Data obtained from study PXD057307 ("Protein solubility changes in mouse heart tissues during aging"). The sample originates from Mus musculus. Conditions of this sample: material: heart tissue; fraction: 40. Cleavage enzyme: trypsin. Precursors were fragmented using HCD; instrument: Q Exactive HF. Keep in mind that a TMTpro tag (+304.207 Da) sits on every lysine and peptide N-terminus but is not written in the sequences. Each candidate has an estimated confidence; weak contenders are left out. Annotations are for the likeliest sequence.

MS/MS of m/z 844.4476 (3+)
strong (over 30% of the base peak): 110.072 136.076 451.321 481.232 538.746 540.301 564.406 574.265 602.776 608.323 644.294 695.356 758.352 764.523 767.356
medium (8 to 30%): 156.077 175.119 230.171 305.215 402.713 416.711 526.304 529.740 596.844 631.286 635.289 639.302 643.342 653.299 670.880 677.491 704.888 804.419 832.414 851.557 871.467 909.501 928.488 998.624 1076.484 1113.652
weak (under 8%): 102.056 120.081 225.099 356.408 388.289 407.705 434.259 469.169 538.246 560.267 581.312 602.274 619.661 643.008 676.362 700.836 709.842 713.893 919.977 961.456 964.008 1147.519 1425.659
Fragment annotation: 451.321 -> y1 +K, 564.406 -> y2 +L, 677.491 -> y3 +L, 764.523 -> y4 +S, 851.557 -> y5 +S, 998.624 -> y6 +F, 1113.652 -> y7 +D, 608.323 -> b3 +TSD, 695.356 -> b4 +S, 832.414 -> b5 +H, 416.711 -> b5^2, 961.456 -> b6 +E, 481.232 -> b6^2, 1076.484 -> b7 +D, 538.746 -> b7^2, 1147.519 -> b8 +A, 574.265 -> b8^2, 602.776 -> b9^2 +G, 653.299 -> b10^2 +T, 709.842 -> b11^2 +L, 767.356 -> b12^2 +D, 407.705 -> b5-H2O^2, 529.740 -> b7-H2O^2, 644.294 -> b10-H2O^2, 700.836 -> b11-H2O^2, 758.352 -> b12-H2O^2, 804.419 -> a5, 225.099 -> int(SH), 469.169 -> int(DSHE), 102.056 -> immonium E, 110.072 -> immonium H, 120.081 -> immonium F, 305.215 -> tag ion
Candidate: TSDSHEDAGTLDFSSLLK
Match probability: 0.99
Formula: C97[13C]14H177N23[15N]4O39
Calculated mass: 2530.3048 Da
Precursor error: +6.4 ppm
Share of listed intensity explained: 72%
Cleavages seen: 15 of 17
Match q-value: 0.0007
Measured neutral mass: 2530.321 Da